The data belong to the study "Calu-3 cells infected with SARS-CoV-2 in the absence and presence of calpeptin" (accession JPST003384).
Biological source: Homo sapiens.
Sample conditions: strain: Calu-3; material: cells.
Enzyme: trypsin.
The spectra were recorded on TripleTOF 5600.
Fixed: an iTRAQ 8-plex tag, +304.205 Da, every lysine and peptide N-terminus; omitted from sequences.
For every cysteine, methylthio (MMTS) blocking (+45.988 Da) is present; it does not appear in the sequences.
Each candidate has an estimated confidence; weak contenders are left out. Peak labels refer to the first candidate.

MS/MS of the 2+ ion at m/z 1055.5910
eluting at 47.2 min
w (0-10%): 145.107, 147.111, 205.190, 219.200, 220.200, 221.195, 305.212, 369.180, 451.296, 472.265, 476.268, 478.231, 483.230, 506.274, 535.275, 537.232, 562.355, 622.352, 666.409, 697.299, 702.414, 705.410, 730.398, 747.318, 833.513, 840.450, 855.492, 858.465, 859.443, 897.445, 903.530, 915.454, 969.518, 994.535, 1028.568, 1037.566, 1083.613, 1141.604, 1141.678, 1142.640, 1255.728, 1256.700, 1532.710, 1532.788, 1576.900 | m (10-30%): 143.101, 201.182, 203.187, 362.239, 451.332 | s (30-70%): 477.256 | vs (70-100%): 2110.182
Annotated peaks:
2110.182 → prec
477.256 → b2
362.239 → b1
730.398 → b5
969.518 → y5
1028.568 → b8
562.355 → y2-NH3
702.414 → a5
855.492 → y4
858.465 → b6
305.212 → tag ion
369.180 → internal DGPV
840.450 → b6-H2O
1576.900 → y11
Matches:
1) GDGPVQGIINFEQK, probability 0.99
Molecular formula: C80[13C]14H152N24[15N]2O28; Mass error: -0.3 ppm; Explained intensity: 49%; Bonds covered: 8 of 13; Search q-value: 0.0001; Source protein: Superoxide dismutase [Cu-Zn] (SOD1, P00441); Protein positions: 11-24; Measured neutral mass: 2109.167 Da; Order taken from the database: P4-V5, G7-I8, F11-K14